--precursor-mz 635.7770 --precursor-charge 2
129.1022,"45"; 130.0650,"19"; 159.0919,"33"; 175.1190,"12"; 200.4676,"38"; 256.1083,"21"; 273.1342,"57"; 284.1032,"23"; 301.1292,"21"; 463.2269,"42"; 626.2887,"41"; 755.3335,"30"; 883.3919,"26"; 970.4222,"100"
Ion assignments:
  175.12 y1+
  463.23 y5+
  626.29 y6+
  755.33 y7+
  883.39 y8+
  970.42 y9+
  301.13 b2+
  284.10 b2-NH3+
  273.13 a2+
  159.09 immonium W
Candidate: NWSQEYGSSGR (very strong, 99%)
PTMs: none | Monoisotopic mass: 1269.5374 Da | Mass error: +1.6 ppm | Explained intensity: 76% | Backbone bonds with an ion: 6 of 10 | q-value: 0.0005 | Protein: Common salivary protein 1, isoform CRA_a (Csap1, A6HCN7) | Neutral mass: 1269.539 Da | Peptide ends: one end was not made by the enzyme

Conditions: Species sampled: Rattus norvegicus. Proteins were subjected to digestion with trypsin.